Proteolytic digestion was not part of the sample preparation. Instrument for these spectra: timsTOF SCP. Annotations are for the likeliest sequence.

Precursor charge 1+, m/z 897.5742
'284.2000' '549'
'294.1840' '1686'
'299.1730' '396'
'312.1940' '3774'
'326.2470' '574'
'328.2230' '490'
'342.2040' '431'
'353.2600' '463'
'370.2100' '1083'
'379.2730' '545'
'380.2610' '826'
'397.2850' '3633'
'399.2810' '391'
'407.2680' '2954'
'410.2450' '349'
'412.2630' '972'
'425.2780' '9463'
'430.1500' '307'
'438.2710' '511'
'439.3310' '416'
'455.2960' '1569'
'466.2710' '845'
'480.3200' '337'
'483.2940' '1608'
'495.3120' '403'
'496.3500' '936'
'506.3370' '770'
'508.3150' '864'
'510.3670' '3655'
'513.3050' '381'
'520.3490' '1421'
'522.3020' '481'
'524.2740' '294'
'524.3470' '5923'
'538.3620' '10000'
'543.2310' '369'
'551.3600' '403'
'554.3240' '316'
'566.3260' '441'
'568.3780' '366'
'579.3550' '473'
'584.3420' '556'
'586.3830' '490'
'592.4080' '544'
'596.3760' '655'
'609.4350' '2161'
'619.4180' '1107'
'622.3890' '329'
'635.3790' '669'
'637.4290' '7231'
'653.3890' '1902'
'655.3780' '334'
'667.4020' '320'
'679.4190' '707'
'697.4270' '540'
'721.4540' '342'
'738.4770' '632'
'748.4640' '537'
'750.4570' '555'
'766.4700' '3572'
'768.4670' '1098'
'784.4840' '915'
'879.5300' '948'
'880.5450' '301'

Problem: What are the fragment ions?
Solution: 586.3830 -> y5, 784.4840 -> y7 +PT, 312.1940 -> b3 +LPT, 425.2780 -> b4 +I, 538.3620 -> b5 +L, 637.4290 -> b6 +V, 766.4700 -> b7 +E, 342.2040 -> y3-H2O, 568.3780 -> y5-H2O, 407.2680 -> b4-H2O, 520.3490 -> b5-H2O, 619.4180 -> b6-H2O, 748.4640 -> b7-H2O, 284.2000 -> a3, 397.2850 -> a4, 510.3670 -> a5, 609.4350 -> a6, 738.4770 -> a7, 880.5450 -> prec-NH3, 326.2470 -> internal ILV, 328.2230 -> internal TIL, 524.3470 -> internal PTILV, 653.3890 -> internal PTILVE

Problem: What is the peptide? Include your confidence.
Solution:
1. LPTILVEI: highly likely

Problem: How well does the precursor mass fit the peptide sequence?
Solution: theoretical_mz=897.5655; error=+9.6 ppm.